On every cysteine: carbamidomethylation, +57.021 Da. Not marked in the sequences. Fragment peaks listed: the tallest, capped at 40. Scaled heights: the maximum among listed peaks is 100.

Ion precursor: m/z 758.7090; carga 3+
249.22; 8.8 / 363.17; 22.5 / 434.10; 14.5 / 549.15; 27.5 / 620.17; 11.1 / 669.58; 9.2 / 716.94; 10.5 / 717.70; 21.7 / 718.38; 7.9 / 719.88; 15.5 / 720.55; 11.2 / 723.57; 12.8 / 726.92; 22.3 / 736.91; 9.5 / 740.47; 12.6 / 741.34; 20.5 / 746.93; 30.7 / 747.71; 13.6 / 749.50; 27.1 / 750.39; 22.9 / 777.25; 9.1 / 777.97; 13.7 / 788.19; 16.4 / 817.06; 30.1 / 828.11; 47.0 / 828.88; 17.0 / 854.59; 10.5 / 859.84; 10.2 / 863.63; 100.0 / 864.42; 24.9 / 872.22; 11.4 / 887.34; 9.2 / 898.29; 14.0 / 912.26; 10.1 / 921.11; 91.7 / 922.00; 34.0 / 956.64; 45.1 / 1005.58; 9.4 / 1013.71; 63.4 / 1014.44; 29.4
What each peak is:
- b2+, 249.22
- b3+, 363.17
- b4+, 434.10
- b5+, 549.15
- b6+, 620.17
- y13++, 719.88
- y6+, 741.34
- y14++, 777.25
- y15++, 828.11
- y16-H2O++, 854.59
- y16++, 863.63
- y17++, 921.11
- y18++, 956.64
- y19++, 1013.71
Top candidate: (-17.03)-QHNADATDEGAVIVEEAPLRR
ID confidence: 0.90
Competing matches: none close
PTMs: cyclisation to pyroglutamate on the N-terminus
Chemical formula: C95H152N30O35
Mass error: +0.7 ppm
Explained intensity: 52%
Backbone bonds with an ion: 8 of 20

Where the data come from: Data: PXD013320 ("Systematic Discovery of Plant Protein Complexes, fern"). Sample from Ceratopteris richardii. The sample: run type: fraction series; material: frond extract; extract: native extract, size exclusion chromatography. Proteolysis was carried out with trypsin. Spectra from Orbitrap Fusion. MS2 resolution: low (0.5 m/z tolerance).